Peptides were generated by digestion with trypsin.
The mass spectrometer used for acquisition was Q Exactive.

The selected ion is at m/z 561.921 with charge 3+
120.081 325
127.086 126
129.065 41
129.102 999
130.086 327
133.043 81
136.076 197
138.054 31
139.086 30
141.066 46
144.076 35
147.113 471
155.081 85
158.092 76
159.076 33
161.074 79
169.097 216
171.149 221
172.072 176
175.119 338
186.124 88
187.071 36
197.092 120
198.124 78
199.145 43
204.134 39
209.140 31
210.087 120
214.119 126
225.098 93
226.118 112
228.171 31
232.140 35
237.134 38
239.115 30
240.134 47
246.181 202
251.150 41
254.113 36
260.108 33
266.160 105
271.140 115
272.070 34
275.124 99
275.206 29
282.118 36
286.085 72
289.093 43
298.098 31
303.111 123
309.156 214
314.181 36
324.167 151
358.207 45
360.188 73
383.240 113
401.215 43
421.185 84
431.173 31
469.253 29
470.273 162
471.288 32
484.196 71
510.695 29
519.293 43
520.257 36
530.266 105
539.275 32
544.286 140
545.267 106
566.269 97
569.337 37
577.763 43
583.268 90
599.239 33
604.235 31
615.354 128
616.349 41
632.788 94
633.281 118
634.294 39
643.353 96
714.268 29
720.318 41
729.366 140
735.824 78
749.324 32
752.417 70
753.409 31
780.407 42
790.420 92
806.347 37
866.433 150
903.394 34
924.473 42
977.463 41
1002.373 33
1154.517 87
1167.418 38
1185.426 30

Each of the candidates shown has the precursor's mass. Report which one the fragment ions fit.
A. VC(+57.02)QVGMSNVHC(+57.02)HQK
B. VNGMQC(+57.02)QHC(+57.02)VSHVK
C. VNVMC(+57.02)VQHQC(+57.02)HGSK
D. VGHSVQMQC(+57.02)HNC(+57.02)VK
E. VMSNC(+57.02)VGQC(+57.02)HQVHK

Answer B: VNGMQC(+57.02)QHC(+57.02)VSHVK. b and y ions matched to peaks: 2 for A, 12 for B, 3 for C, 3 for D and 2 for E.

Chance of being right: 99%
Identified fragments:
mz,ion
129.10,y1-H2O+
130.09,y1-NH3+
133.04,Imm-C(cam)
147.11,y1+
186.12,a2+
197.09,b2-NH3+
214.12,b2+
228.17,y2-H2O+
246.18,y2+
254.11,b3-NH3+
271.14,b3+
303.11,internal-NGM
324.17,internal-VSH
383.24,y3+
431.17,internal-NGMQ
470.27,y4+
484.20,internal-HC(+57.02)VS
569.34,y5+
577.76,y9++
599.24,b10-NH3++
632.79,y10-H2O++
633.28,y10-NH3++
729.37,y6+
735.82,y12++
866.43,y7+
977.46,y8-NH3+
1154.52,y9+